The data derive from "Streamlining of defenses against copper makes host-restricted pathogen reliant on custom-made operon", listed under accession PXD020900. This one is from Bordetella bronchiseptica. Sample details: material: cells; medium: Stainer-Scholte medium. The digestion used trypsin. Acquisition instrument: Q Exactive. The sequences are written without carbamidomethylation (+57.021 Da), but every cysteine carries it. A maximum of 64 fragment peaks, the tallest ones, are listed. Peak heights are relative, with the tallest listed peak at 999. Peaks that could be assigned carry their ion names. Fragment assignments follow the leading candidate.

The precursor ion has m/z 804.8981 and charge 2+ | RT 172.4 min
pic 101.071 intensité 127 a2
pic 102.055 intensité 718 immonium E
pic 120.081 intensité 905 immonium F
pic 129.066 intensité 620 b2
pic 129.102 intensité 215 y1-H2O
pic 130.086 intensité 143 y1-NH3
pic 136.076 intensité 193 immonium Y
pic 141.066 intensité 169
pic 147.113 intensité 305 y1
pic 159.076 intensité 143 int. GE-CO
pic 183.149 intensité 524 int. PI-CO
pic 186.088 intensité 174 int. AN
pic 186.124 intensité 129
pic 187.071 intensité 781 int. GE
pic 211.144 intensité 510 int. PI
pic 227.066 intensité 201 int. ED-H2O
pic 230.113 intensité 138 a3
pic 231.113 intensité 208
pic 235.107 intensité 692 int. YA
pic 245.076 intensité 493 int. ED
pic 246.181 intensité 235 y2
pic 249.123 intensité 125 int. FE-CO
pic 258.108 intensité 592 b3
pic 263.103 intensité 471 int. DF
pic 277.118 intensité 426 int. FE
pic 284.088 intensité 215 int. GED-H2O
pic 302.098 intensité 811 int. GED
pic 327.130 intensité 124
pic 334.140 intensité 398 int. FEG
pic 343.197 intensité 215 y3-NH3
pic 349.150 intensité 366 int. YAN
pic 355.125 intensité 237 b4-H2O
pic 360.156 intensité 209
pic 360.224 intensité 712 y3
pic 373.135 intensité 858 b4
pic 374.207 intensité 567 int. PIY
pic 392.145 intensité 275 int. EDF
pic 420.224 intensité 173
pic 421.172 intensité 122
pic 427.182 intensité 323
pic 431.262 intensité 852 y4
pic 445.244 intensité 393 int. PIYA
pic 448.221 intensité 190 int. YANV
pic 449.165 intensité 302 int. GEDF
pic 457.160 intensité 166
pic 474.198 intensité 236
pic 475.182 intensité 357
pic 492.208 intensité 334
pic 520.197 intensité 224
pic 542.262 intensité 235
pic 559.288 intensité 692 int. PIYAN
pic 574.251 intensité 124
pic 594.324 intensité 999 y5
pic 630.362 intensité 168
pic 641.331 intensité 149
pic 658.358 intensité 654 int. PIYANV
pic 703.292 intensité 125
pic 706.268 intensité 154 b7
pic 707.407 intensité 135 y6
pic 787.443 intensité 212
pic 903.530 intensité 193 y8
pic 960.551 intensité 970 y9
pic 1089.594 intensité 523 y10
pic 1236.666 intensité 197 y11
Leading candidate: AGEDFEGVPIYANVK
Est. probability: 0.99
Theoretical neutral mass: 1607.7831 Da; Error: -0.9 ppm; Explained intensity: 84%; Bond coverage: 12 of 14; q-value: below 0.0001; Source protein: Succinate--CoA ligase [ADP-forming] subunit alpha (sucD, A0ABR4RC28); Residues: 47-61; Protein's organism: Bordetella bronchiseptica; Neutral mass: 1607.782 Da; Order not shown by the fragments: A1-G2, V8-P9